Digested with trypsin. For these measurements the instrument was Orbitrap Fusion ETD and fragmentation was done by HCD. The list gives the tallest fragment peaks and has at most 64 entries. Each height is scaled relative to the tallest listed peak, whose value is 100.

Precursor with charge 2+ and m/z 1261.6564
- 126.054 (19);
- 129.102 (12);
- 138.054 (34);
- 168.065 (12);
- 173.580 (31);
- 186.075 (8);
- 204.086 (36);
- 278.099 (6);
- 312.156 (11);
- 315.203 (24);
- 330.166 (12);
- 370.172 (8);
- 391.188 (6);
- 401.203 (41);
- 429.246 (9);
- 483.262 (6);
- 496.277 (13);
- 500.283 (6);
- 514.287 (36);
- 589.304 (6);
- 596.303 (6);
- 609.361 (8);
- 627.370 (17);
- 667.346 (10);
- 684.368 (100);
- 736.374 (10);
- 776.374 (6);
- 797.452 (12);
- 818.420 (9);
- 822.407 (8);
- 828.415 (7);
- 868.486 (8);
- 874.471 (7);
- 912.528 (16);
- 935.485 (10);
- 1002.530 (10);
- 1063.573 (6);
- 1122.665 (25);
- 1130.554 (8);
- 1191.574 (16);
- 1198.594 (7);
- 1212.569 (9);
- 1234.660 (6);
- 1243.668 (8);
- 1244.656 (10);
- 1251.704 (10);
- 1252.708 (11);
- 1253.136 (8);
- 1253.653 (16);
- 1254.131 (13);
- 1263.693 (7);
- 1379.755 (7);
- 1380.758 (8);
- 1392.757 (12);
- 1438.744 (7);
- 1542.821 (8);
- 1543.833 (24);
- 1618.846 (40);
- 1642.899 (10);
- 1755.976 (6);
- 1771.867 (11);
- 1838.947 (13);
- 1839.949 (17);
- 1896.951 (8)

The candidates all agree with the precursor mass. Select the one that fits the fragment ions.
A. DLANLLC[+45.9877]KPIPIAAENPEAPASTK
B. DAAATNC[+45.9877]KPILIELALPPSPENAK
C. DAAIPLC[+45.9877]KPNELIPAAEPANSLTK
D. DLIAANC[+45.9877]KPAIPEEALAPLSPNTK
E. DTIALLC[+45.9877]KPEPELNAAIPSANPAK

Candidate E: DTIALLC[+45.9877]KPEPELNAAIPSANPAK.

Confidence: very strong
Explained peaks: 129.102 -> y1-18, 278.099 -> int. C[+45.9877]K, 312.156 -> b3-18, 315.203 -> y3, 330.166 -> b3, 370.172 -> int. PSAN, 401.203 -> b4, 429.246 -> y4, 483.262 -> y5-17, 496.277 -> b5-18, 500.283 -> y5, 514.287 -> b5, 596.303 -> int. PELNAA, 609.361 -> b6-18, 627.370 -> b6, 667.346 -> y7-17, 684.368 -> y7, 776.374 -> b7, 797.452 -> y8, 868.486 -> y9, 1130.554 -> b10, 1253.136 -> precursor-17^2+, 1392.757 -> y14, 1618.846 -> y16, 1838.947 -> b17, 1839.949 -> b17 isotope
Probably co-isolated: LAQQYYLVYQEPIPTAQLVQR, 2+, precursor 1261.17. Ions: 912.528 -> y8, 1122.665 -> y10, 1251.704 -> y11, 1542.821 -> y13